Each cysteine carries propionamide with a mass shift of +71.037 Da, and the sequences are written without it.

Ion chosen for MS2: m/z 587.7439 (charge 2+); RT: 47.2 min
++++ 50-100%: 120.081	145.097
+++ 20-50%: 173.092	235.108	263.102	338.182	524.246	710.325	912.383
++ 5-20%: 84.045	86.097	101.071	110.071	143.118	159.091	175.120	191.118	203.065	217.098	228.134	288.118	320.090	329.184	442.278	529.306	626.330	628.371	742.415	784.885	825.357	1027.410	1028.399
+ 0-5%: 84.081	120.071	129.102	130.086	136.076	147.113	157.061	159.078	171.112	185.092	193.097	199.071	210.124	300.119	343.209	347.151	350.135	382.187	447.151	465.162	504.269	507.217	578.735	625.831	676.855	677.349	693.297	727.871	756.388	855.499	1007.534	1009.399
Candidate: FDSDWGEYR, firm
PTMs: none; Molecular formula: C53H67N13O18; Mass error: +0.5 ppm; Share of listed intensity explained: 56%; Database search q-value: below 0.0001
Matched peaks: 175.120 (y1); 338.182 (y2); 524.246 (y4); 710.325 (y5); 825.357 (y6); 912.383 (y7); 1027.410 (y8); 263.102 (b2); 350.135 (b3); 465.162 (b4); 507.217 (y4-NH3); 693.297 (y5-NH3); 347.151 (y5-NH3 2+); 1009.399 (y8-H2O); 447.151 (b4-H2O); 235.108 (a2); 578.735 (parent-H2O 2+); 203.065 (internal DS); 84.045 (E-H2O immonium); 120.081 (F immonium); 136.076 (Y immonium); 159.091 (W immonium)

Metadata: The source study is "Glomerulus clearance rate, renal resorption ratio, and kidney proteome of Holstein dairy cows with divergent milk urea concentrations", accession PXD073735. Sample species: Bos taurus. The sample: strain: German Holstein; material: kidney cortex and medulla; medium: total mixed ration, 15% crude protein. Proteins were digested with trypsin. Spectra from Q Exactive HF.